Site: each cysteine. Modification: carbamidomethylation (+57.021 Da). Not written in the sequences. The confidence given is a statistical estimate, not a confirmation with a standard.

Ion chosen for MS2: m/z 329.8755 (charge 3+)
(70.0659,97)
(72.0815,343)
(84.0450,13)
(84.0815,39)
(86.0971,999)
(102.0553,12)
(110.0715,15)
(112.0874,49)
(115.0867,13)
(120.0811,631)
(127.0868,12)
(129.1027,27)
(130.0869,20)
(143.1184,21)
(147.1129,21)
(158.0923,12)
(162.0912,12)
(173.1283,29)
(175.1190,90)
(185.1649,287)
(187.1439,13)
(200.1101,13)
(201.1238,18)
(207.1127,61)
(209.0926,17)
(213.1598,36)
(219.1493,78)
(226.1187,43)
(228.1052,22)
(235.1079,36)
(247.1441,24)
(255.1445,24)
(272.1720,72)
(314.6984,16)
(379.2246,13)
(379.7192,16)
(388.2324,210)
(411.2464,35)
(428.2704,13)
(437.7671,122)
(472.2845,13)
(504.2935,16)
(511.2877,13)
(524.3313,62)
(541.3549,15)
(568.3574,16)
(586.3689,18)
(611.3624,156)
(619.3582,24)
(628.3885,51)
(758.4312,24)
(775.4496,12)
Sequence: LVFSIRPR (99%)
Modified residues: none
Chemical formula: C46H78N14O10
Matched intensity: 90%
Backbone bonds with an ion: 7 of 7
From protein: Laminin subunit alpha-3 (LAMA3, Q16787)
Residues: 3182-3189
Stretches of unproven order: none
Interpreted peaks: 175.12 [y1]; 272.17 [y2]; 428.27 [y3]; 541.35 [y4]; 628.39 [y5]; 314.70 [y5++]; 388.23 [y6++]; 437.77 [y7++]; 213.16 [b2]; 158.09 [y1-NH3]; 255.14 [y2-NH3]; 411.25 [y3-NH3]; 524.33 [y4-NH3]; 611.36 [y5-NH3]; 758.43 [y6-NH3]; 379.22 [y6-H2O++]; 379.72 [y6-NH3++]; 185.16 [a2]; 173.13 [internal-SI-CO]; 201.12 [internal-SI]; 207.11 [internal-FS-CO]; 219.15 [internal-VF-CO]; 235.11 [internal-FS]; 247.14 [internal-VF]; 504.29 [internal-FSIR]; 70.07 [immonium P]; 72.08 [immonium V]; 86.10 [immonium L/I]; 112.09 [immonium R-NH3]; 120.08 [immonium F]

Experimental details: Taxonomy: Homo sapiens. The sample: material: cell line; strain: JHOS4. Digested with trypsin. Spectra were acquired by HCD fragmentation.